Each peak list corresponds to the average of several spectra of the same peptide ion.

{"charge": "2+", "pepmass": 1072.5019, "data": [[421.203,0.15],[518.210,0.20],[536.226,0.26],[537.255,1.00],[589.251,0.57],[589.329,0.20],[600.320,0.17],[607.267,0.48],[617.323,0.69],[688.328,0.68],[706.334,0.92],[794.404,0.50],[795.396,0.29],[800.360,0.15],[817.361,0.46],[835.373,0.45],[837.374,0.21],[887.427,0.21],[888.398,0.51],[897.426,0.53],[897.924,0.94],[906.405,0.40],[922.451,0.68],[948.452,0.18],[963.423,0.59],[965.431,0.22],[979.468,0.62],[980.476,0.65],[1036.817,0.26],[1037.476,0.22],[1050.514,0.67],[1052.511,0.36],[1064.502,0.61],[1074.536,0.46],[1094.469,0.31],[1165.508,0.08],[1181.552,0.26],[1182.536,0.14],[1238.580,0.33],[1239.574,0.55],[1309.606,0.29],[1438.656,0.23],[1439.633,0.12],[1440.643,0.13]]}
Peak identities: {"b4": 421.203, "b5-H2O": 518.210, "b5": 536.226, "y4": 537.255, "b6-H2O": 589.251, "b6": 607.267, "b7-H2O": 688.328, "b7": 706.334, "y7": 794.404, "y7 isotope": 795.396, "b8-H2O": 817.361, "b8": 835.373, "b9-H2O": 888.398, "b9": 906.405, "y9": 922.451, "b10": 963.423, "y10": 979.468, "y10 isotope": 980.476, "y11": 1050.514, "b11": 1094.469, "b12": 1165.508, "y12": 1181.552, "y13": 1238.580, "y14": 1309.606, "y15": 1438.656}
Suggested sequence: TATFDAVEAGMAGGASAVEFNK
Posterior probability: 0.99
Elemental formula: C92H142N24O33S | Monoisotopic mass: 2142.9892 Da | Matched intensity: 65% | Bonds covered: 12 of 21 | Residues the ladder does not order: T1-F4, G14-A15, S16-V18, E19-K22

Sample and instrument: Species: Zea mays. The method of fragmentation was CID.